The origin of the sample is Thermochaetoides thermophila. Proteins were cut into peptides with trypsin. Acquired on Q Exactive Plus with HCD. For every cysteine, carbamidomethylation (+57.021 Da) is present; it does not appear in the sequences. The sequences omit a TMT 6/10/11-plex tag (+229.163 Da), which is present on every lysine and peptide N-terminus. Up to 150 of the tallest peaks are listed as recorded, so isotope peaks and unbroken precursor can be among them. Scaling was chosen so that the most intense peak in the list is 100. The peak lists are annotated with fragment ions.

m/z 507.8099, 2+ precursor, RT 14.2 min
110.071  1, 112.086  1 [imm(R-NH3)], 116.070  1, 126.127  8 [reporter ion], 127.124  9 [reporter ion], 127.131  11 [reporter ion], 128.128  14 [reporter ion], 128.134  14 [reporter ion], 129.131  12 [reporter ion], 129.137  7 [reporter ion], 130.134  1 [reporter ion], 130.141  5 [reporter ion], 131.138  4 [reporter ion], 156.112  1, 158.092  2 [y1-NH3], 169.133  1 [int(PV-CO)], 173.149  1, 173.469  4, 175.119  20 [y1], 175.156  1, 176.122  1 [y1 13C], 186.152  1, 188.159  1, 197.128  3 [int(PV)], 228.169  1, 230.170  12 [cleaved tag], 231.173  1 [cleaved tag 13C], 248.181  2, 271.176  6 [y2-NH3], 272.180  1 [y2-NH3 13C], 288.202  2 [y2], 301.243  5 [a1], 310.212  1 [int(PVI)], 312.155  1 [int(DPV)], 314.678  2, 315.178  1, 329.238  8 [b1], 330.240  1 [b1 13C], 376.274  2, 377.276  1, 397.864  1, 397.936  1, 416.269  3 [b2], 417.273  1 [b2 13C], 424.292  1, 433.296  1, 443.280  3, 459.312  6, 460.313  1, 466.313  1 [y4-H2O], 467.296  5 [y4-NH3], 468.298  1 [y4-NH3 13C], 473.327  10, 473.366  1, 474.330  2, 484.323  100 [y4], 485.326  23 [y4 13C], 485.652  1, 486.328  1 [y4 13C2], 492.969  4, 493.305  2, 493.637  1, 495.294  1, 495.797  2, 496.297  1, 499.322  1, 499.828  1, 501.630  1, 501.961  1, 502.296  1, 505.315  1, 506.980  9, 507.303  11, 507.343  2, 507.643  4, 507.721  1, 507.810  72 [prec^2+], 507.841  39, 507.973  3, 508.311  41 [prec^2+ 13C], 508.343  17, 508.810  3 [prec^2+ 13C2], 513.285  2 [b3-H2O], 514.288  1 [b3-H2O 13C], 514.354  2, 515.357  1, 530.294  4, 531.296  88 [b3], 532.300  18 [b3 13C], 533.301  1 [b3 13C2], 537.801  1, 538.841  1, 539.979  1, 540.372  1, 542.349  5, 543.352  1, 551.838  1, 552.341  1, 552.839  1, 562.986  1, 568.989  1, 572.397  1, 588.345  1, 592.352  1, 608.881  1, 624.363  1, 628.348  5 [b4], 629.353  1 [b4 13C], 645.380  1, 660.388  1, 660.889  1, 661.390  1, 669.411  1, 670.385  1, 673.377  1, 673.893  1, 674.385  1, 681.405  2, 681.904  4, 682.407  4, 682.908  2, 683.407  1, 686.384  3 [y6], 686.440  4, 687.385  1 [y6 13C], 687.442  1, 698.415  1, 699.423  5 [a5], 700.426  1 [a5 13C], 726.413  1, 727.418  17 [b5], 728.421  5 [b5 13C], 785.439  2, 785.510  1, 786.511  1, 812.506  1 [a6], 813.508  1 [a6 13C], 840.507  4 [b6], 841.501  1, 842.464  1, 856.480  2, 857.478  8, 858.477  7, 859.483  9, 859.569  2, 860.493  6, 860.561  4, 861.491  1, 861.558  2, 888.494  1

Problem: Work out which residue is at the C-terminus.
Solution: R = arginine.

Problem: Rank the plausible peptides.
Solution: VSDPVIR
Estimated confidence: 0.99

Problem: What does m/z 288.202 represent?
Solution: Peak at m/z 288.202, assigned y2: the last 2 residues (IR), charge 1+.

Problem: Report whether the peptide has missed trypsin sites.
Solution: No.